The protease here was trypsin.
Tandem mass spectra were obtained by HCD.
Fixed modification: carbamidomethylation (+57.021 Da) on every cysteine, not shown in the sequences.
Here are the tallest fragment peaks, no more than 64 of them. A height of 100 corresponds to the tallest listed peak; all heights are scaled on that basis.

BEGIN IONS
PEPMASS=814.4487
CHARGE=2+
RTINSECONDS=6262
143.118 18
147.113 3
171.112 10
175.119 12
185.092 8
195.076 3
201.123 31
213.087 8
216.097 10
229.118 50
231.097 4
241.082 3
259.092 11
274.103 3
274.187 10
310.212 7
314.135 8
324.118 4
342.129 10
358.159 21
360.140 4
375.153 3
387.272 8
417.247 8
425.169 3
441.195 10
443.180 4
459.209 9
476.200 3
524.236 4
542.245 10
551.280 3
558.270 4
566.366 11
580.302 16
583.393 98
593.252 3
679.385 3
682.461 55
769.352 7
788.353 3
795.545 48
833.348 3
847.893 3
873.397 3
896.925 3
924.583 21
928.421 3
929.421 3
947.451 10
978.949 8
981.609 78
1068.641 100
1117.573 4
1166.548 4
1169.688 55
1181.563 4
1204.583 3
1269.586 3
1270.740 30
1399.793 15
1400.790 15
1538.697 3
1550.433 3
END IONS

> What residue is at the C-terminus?
R (arginine).

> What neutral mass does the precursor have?
1626.883 Da, calculated as (m/z − 1.00728) × 2.

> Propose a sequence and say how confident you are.
VEETTSGEIVPVIVR (very strong, 99%)

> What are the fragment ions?
175.119 y1, 201.123 a2, 213.087 internal ET-H2O, 229.118 b2, 231.097 internal ET, 241.082 internal EE-H2O, 259.092 internal EE, 274.103 internal SGE, 274.187 y2, 310.212 internal IVP, 342.129 internal EET-H2O, 358.159 b3, 360.140 internal EET, 375.153 internal TSGE, 387.272 y3, 441.195 b4-H2O, 459.209 b4, 542.245 b5-H2O, 566.366 y5-NH3, 583.393 y5, 682.461 y6, 795.545 y7, 833.348 b8, 924.583 y8, 928.421 b9-H2O, 929.421 b9-H2O isotope, 981.609 y9, 1068.641 y10, 1169.688 y11, 1270.740 y12

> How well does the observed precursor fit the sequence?
Error 0.0 ppm vs. calculated m/z 814.4487.

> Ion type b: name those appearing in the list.
b2, b3, b4 and b8.

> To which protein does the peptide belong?
TPM domain-containing protein (B9G79_12715, A0A1Z3NA87, Bdellovibrio bacteriovorus), residues 23 to 37.

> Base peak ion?
The signal at m/z 1068.641 corresponds to y10, namely the last 10 residues (SGEIVPVIVR), charge 1+.